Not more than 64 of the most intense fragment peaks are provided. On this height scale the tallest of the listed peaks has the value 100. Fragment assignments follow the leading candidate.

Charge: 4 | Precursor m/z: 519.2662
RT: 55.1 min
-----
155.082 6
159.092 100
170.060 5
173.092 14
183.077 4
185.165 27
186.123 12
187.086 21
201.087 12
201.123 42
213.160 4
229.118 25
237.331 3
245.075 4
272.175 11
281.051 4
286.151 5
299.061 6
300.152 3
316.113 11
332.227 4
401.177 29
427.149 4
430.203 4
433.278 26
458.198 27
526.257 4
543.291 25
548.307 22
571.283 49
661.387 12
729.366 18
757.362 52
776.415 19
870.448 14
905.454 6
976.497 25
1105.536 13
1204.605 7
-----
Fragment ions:
y3 +GKK	332.227
y4 +T	433.278
y5 +D	548.307
y6 +I	661.387
y7 +D	776.415
y8 +E	905.454
y9 +A	976.497
y10 +E	1105.536
y11 +V	1204.605
b2 +RE	286.151
b3 +N(deam)	401.177
b4 +G	458.198
b5 +L	571.283
b6 +W	757.362
b7 +I	870.448
a4	430.203
a5	543.291
a6	729.366
EA-CO internal	173.092
EA-H2O internal	183.077
IV-CO internal	185.165
GK internal	186.123
EA internal	201.087
VE-CO internal	201.123
IV internal	213.160
VE internal	229.118
EN(deam) internal	245.075
AED internal	316.113
immonium W	159.092
Peptide: REN(deam)GLWIVEAEDIDTGKK - 0.99
Mass error: -1.0 ppm
Matched intensity: 90%
From protein: Aerobic glycerol-3-phosphate dehydrogenase (glpD, P13035)
Taxon: Escherichia coli
Observed mass: 2073.036 Da

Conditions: Sample from Escherichia coli. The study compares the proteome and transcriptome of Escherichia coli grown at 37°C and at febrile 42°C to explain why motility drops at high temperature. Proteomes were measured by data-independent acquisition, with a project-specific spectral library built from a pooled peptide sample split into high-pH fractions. Conditions of this sample: run type: fraction series; material: cells; pool: peptides of all growth temperatures (37°C and 42°C); extract: high pH reversed-phase peptide fraction. Peptides were generated by digestion with trypsin. MS instrument: Q Exactive.